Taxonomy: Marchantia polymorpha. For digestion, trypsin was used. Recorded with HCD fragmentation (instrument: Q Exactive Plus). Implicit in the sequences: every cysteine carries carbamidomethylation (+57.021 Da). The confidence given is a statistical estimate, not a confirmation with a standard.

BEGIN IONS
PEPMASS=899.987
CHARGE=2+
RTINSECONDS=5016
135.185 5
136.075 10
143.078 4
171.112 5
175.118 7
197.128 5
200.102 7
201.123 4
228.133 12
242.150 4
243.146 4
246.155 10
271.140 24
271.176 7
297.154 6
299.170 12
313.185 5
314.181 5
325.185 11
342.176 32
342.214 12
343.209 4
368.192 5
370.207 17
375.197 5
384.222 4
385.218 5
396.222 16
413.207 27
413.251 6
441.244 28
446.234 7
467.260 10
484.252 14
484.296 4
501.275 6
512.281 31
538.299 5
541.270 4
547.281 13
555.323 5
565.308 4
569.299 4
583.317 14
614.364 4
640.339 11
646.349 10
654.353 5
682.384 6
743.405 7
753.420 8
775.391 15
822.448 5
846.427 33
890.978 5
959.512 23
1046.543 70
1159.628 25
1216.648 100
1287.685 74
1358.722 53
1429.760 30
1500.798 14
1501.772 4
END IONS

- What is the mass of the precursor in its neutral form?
  Take the m/z, subtract 1.00728, multiply what remains by 2, and you get 1797.959 Da.

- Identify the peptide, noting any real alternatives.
  VAGAAAAAGLSLAEVTAEAR, probability 99%

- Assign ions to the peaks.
  171.11 b2
175.12 y1
200.10 internal AGA
201.12 internal LS
228.13 b3
242.15 internal AGL
246.16 y2
271.14 internal AGAA
271.18 a4
299.17 b4
313.19 internal AAGL
342.21 a5
370.21 b5
375.20 y3
413.25 a6
441.24 b6
446.23 y4
512.28 b7
547.28 y5
555.32 a8
565.31 b8-H2O
583.32 b8
640.34 b9
646.35 y6
753.42 b10
775.39 y7
822.45 b11-H2O
846.43 y8
890.98 precursor-H2O^2+
959.51 y9
1046.54 y10
1159.63 y11
1216.65 y12
1287.69 y13
1358.72 y14
1429.76 y15
1500.80 y16

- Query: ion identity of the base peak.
  The peak at m/z 1216.648 is y12: the last 12 residues (GLSLAEVTAEAR), charge 1+.

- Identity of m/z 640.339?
  m/z 640.339 represents b9, namely the first 9 residues (VAGAAAAAG), charge 1+.